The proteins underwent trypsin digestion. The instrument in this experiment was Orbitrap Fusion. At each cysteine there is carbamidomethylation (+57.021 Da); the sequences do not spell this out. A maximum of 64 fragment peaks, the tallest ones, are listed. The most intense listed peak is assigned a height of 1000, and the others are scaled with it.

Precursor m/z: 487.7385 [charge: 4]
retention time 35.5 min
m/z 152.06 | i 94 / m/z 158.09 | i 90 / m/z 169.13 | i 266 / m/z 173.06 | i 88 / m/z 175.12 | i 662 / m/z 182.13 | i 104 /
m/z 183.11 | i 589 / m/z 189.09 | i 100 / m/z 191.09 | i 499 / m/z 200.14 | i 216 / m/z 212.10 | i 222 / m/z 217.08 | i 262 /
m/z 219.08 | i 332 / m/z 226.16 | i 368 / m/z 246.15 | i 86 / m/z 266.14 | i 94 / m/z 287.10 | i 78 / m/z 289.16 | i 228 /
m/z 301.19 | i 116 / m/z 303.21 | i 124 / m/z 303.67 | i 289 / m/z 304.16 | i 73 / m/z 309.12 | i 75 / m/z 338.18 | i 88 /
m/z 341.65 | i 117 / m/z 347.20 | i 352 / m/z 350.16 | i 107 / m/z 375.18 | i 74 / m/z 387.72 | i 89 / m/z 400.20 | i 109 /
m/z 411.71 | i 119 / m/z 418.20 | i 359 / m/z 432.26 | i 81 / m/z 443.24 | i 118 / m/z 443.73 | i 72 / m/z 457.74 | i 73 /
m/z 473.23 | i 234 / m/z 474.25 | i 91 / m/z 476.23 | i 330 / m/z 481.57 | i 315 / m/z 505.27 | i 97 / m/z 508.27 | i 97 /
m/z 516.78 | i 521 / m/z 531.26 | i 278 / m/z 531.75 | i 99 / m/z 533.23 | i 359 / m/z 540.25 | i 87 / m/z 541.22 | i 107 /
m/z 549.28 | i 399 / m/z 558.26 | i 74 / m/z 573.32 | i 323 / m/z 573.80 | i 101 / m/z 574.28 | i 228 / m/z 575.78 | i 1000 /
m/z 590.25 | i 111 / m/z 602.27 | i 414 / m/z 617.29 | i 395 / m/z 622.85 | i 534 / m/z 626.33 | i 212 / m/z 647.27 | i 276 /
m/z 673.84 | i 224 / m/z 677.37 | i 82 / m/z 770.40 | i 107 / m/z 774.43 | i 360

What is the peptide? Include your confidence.
#1 MRGQEPVAQETDSTSRR	secure

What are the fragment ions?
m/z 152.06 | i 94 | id ? / m/z 158.09 | i 90 | id y1-17 / m/z 169.13 | i 266 | id ? / m/z 173.06 | i 88 | id ? / m/z 175.12 | i 662 | id y1 / m/z 182.13 | i 104 | id ? /
m/z 183.11 | i 589 | id ? / m/z 189.09 | i 100 | id ? / m/z 191.09 | i 499 | id ? / m/z 200.14 | i 216 | id ? / m/z 212.10 | i 222 | id ? / m/z 217.08 | i 262 | id ? /
m/z 219.08 | i 332 | id ? / m/z 226.16 | i 368 | id ? / m/z 246.15 | i 86 | id ? / m/z 266.14 | i 94 | id ? / m/z 287.10 | i 78 | id ? / m/z 289.16 | i 228 | id ? /
m/z 301.19 | i 116 | id ? / m/z 303.21 | i 124 | id ? / m/z 303.67 | i 289 | id y5^2 / m/z 304.16 | i 73 | id ? / m/z 309.12 | i 75 | id ? / m/z 338.18 | i 88 | id ? /
m/z 341.65 | i 117 | id b6-17^2 / m/z 347.20 | i 352 | id ? / m/z 350.16 | i 107 | id b6^2 / m/z 375.18 | i 74 | id ? / m/z 387.72 | i 89 | id ? / m/z 400.20 | i 109 | id ? /
m/z 411.71 | i 119 | id y7^2 / m/z 418.20 | i 359 | id ? / m/z 432.26 | i 81 | id ? / m/z 443.24 | i 118 | id ? / m/z 443.73 | i 72 | id ? / m/z 457.74 | i 73 | id ? /
m/z 473.23 | i 234 | id b4 / m/z 474.25 | i 91 | id ? / m/z 476.23 | i 330 | id y8^2 / m/z 481.57 | i 315 | id ? / m/z 505.27 | i 97 | id ? / m/z 508.27 | i 97 | id ? /
m/z 516.78 | i 521 | id ? / m/z 531.26 | i 278 | id ? / m/z 531.75 | i 99 | id y9-17^2 / m/z 533.23 | i 359 | id ? / m/z 540.25 | i 87 | id y9^2 / m/z 541.22 | i 107 | id ? /
m/z 549.28 | i 399 | id ? / m/z 558.26 | i 74 | id ? / m/z 573.32 | i 323 | id ? / m/z 573.80 | i 101 | id ? / m/z 574.28 | i 228 | id a5 / m/z 575.78 | i 1000 | id y10^2 /
m/z 590.25 | i 111 | id ? / m/z 602.27 | i 414 | id b5 / m/z 617.29 | i 395 | id ? / m/z 622.85 | i 534 | id ? / m/z 626.33 | i 212 | id ? / m/z 647.27 | i 276 | id ? /
m/z 673.84 | i 224 | id y12^2 / m/z 677.37 | i 82 | id ? / m/z 770.40 | i 107 | id ? / m/z 774.43 | i 360 | id ?
Looks chimeric with: NPNLSGGGDGGDENR, 3+, precursor 486.88. Ions: 212.10 = b2, 289.16 = y2, 418.20 = y3, 533.23 = y4, 590.25 = y5, 647.27 = y6